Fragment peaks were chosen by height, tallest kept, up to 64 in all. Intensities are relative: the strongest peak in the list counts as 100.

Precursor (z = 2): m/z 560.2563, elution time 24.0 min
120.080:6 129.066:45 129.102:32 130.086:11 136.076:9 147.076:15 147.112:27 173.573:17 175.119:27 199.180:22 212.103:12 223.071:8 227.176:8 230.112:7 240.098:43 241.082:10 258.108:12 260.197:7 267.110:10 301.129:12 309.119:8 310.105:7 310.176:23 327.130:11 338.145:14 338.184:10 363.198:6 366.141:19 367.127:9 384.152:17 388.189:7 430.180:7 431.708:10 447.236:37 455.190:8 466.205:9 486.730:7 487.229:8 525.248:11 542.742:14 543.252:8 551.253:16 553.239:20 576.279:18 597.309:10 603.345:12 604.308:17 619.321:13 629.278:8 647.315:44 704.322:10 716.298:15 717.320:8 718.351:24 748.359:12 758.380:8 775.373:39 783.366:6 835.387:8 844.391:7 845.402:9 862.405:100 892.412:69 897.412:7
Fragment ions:
- 862.405: y8
- 129.066: int GA
- 647.315: y5
- 240.098: b2-H2O
- 775.373: y7
- 447.236: y3
- 129.102: y1-H2O
- 147.112: y1
- 718.351: y6
- 310.176: y2
- 576.279: y4
- 384.152: b4-H2O
- 551.253: p-H2O++
- 338.145: int AEH
- 301.129: int HY
- 258.108: b2
- 327.130: b3-H2O
- 130.086: y1-NH3
- 267.110: int EH
- 431.708: y8++
- 241.082: b2-NH3
- 136.076: immonium Y
- 455.190: b5-H2O
- 487.229: y9-H2O++ 13C
- 844.391: y8-H2O
- 486.730: y9-H2O++
- 388.189: y7++
- 230.112: a2
Peptide candidates: {"EQSGAAEHYK": "99%"}
Modified residues: none
Molecular formula: C47H70N14O18
Theoretical neutral mass: 1118.4993 Da
Matched intensity: 57%
Bond coverage: 8 of 9
Source protein: H-2 class I histocompatibility antigen, D-B alpha chain (H2-D1, P01899)
Taxon: Mus musculus
Cleavage: one end was not made by the enzyme
Order taken from the database: E1-Q2

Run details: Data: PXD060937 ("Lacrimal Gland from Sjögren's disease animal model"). The material is from Mus musculus. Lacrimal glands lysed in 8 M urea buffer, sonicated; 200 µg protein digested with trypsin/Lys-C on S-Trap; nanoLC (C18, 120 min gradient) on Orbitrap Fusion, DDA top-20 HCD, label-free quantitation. Conditions of this sample: material: lacrimal gland; strain: NOR/LtJ (NOD-derived); health: Sjögren's disease model (dry eye); time: 38 weeks of age; extract: urea lysate, S-Trap tryptic digest. Proteolysis: trypsin. Acquisition details: instrument Orbitrap Fusion ETD, fragmentation HCD.